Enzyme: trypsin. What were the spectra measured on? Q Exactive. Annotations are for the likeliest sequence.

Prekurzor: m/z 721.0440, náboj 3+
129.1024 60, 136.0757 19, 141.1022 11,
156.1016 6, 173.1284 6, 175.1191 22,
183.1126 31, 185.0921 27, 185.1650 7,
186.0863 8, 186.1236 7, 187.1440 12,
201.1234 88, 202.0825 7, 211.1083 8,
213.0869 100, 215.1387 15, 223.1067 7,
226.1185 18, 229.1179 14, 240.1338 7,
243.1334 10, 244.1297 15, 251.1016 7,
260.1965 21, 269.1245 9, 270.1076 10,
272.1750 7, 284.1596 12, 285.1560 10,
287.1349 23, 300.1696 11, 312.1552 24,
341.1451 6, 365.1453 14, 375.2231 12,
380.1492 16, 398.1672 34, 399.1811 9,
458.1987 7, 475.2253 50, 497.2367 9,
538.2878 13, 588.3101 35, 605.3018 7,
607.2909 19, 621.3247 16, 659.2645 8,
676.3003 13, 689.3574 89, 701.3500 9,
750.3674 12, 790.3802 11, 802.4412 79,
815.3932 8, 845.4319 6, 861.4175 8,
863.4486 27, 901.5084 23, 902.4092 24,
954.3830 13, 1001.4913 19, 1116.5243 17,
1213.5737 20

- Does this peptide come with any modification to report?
  No modifications to list.

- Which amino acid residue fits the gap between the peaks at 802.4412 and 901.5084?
  Observed 99.0672, residue mass 99.0684, matched to valine (V).

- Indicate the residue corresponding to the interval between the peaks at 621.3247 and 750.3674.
  A residue mass of 129.0426, that of glutamate (E), matches the observed gap of 129.0427.

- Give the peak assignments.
    136.08 imm Y
  175.12 y1
  215.14 a2
  243.13 b2
  270.11 internal PDG
  285.16 internal GQV
  287.13 y2-NH3
  398.17 internal PDGQ
  458.20 y4-NH3
  475.23 y4
  497.24 internal PDGQV
  588.31 y5
  621.32 b5
  689.36 y6
  750.37 b6
  802.44 y7
  845.43 b7-H2O
  863.45 b7
  901.51 y8

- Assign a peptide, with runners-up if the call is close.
  LEKSYELPDGQVITIGNER
Match probability: 0.99

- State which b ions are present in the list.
  b2, b5, b6 and b7.